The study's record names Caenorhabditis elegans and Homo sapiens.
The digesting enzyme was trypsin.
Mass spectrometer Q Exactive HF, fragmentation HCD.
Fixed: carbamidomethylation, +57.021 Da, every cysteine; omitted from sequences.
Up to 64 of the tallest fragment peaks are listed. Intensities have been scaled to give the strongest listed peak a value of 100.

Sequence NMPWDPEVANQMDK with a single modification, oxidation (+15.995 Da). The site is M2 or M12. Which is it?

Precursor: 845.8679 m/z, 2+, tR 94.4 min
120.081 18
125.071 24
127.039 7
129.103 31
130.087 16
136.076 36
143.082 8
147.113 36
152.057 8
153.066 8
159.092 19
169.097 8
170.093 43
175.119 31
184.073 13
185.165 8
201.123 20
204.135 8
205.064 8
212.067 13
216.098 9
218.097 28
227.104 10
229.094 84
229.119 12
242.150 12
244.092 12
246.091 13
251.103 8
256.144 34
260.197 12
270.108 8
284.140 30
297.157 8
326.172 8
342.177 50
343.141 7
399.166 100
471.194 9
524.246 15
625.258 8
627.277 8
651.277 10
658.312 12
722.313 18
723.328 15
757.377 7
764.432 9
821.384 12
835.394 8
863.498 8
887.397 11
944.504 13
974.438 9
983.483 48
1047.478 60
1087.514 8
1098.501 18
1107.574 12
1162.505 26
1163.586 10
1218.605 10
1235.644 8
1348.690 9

So it is M12: NMPWDPEVANQM[Oxidation]DK. The signal assigned to y6 at 722.313, y9 at 1047.478 and y10 at 1162.505 is compatible with M12 and not with M2.

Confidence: 0.99
Assigned peaks: 147.11 -> y1, 651.28 -> y5, 722.31 -> y6, 821.38 -> y7, 1047.48 -> y9, 524.25 -> y9 2+, 1162.51 -> y10, 723.33 -> y12 2+, 246.09 -> b2, 343.14 -> b3, 129.10 -> y1-H2O, 130.09 -> y1-NH3, 658.31 -> y6-CH4SO, 983.48 -> y9-CH4SO, 1098.50 -> y10-CH4SO, 218.10 -> a2, 326.17 -> PEV internal, 399.17 -> PWD internal, 625.26 -> PWDPE internal, 159.09 -> imm W